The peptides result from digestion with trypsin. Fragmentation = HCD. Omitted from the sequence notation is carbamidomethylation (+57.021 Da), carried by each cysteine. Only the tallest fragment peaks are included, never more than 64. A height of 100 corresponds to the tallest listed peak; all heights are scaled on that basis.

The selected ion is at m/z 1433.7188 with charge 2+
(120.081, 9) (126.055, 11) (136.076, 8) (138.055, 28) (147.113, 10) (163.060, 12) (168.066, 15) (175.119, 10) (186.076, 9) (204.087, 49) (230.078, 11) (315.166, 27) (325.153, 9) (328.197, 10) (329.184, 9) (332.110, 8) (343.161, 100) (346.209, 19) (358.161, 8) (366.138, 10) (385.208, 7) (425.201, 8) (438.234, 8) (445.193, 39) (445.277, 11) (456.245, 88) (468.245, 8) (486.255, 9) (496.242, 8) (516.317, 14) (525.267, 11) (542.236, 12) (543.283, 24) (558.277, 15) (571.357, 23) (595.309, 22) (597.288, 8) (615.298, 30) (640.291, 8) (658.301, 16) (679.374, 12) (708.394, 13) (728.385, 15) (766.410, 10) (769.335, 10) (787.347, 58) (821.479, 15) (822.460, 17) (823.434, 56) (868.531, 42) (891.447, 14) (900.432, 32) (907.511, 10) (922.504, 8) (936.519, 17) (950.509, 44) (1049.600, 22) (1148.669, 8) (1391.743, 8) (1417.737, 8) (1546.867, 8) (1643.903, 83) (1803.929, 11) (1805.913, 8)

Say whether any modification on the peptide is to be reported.
Yep: carbamylation on the N-terminus.

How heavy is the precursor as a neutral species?
M = (m/z − 1.00728) × 2 = 2865.423 Da.

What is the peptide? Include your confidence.
1. [+43.0058]-EGILSDEIYCPPETAVLLGSYAVQAK (99%)

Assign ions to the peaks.
| m/z | ion |
|---|---|
| 147.113 | y1 |
| 346.209 | y3 |
| 445.277 | y4 |
| 516.317 | y5 |
| 679.374 | y6 |
| 766.410 | y7 |
| 823.434 | y8 |
| 936.519 | y9 |
| 1049.600 | y10 |
| 1148.669 | y11 |
| 1546.867 | y15 |
| 1643.903 | y16 |
| 822.460 | y16 2+ |
| 1803.929 | y17 |
| 230.078 | b2 |
| 343.161 | b3 |
| 456.245 | b4 |
| 543.283 | b5 |
| 658.301 | b6 |
| 787.347 | b7 |
| 900.432 | b8 |
| 328.197 | y3-H2O |
| 329.184 | y3-NH3 |
| 325.153 | b3-H2O |
| 438.234 | b4-H2O |
| 525.267 | b5-H2O |
| 640.291 | b6-H2O |
| 769.335 | b7-H2O |
| 315.166 | a3 |
| 332.110 | SDE internal |
| 358.161 | DEI internal |
| 425.201 | PPET internal |
| 445.193 | LSDE internal |
| 496.242 | PPETA internal |
| 595.309 | PPETAV internal |
| 136.076 | imm. Y |

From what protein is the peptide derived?
Ezrin (EZR, P15311), residues 108 to 133.

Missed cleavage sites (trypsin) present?
Zero.

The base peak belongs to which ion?
The m/z 343.161 peak is b3, meaning the first 3 residues (EGI), charge 1+.

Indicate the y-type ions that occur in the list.
y1, y3, y4, y5, y6, y7, y8, y9, y10, y11, y15, y16 and y17.